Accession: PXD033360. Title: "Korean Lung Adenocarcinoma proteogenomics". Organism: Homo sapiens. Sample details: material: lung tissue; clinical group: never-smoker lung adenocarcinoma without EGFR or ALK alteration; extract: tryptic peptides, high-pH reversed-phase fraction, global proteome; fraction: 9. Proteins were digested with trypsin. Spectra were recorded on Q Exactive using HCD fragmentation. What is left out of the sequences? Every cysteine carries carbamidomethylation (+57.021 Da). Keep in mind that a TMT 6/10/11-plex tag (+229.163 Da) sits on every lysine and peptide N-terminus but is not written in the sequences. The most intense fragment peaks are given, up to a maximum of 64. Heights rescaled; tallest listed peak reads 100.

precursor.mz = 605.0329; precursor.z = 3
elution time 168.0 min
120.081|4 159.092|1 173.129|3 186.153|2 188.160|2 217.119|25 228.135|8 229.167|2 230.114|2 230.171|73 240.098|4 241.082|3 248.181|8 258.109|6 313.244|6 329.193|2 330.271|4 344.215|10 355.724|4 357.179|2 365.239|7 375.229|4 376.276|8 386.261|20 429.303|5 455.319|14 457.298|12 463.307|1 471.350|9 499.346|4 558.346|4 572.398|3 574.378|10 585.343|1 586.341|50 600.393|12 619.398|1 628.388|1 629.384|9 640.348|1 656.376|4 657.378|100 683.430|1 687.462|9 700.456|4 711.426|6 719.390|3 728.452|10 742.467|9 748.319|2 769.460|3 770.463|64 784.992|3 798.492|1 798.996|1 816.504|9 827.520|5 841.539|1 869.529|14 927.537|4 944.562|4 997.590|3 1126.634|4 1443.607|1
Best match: NLEAIVQEIKPT
Estimated probability: 99%
Could also be: n/a
Elemental formula: C76[13C]8H143N17[15N]2O24
Mass error: +0.3 ppm
Explained intensity: 80%
Bonds covered: 10 of 11
Protein match: NADP-dependent malic enzyme (ME1, P48163)
Residues: 363-374
Organism: Homo sapiens
Neutral mass: 1812.077 Da
Fragment ions: 217.119 -> y2; 228.135 -> int(VQ); 230.114 -> int(QE-CO); 230.171 -> cleaved tag; 240.098 -> int(QE-H2O); 258.109 -> int(QE); 344.215 -> b1; 357.179 -> int(VQE); 429.303 -> a2; 455.319 -> int(KP); 457.298 -> b2; 471.350 -> int(IK); 558.346 -> a3; 574.378 -> y3; 586.341 -> b3; 600.393 -> int(EIK); 629.384 -> a4; 640.348 -> b4-NH3; 657.378 -> b4; 687.462 -> y4; 728.452 -> int(QEIK); 742.467 -> a5; 770.463 -> b5; 798.492 -> y5-H2O; 798.996 -> b10++; 816.504 -> y5; 841.539 -> a6; 869.529 -> b6; 927.537 -> y6-NH3; 944.562 -> y6; 997.590 -> b7; 1126.634 -> b8